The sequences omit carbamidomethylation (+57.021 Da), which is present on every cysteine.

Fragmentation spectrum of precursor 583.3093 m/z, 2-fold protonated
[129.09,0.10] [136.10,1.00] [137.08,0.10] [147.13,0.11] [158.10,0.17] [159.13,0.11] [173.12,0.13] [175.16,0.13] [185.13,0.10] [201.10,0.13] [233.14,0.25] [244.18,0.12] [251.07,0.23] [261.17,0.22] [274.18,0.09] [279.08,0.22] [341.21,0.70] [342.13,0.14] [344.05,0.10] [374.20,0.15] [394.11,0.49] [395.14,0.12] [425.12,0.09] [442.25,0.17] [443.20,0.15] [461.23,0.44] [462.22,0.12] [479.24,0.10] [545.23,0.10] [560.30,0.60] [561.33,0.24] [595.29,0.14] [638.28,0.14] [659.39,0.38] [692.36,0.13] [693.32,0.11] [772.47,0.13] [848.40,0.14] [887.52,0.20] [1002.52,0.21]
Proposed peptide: YDDLVVSLGGK
Est. probability: 99%
Modifications: none | Theoretical neutral mass: 1164.6027 Da | Mass error: +1.2 ppm | Backbone bonds with an ion: 9 of 10 | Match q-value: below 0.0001 | Protein: Histidine--tRNA ligase (hisS, Q118Q2) | Residues: 377-387 | Precursor neutral mass: 1164.604 Da
Assigned peaks:
ion	m/z
y1	147.13
y3	261.17
y4	374.20
y5	461.23
y6	560.30
y7	659.39
y8	772.47
y9	887.52
y10	1002.52
b2	279.08
b3	394.11
y1-H2O	129.09
y3-NH3	244.18
a2	251.07
a4	479.24
b3 M+1	395.14
y5 M+1	462.22
y6 M+1	561.33

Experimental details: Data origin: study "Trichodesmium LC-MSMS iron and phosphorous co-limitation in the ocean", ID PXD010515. This one is from Trichodesmium erythraeum IMS101. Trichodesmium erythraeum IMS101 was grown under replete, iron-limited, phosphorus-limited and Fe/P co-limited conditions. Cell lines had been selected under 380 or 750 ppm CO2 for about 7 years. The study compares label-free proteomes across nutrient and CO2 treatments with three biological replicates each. Experimental condition: strain: IMS101. enzyme=trypsin. Instrument | Orbitrap Fusion. Fragment tolerance: 0.5 m/z.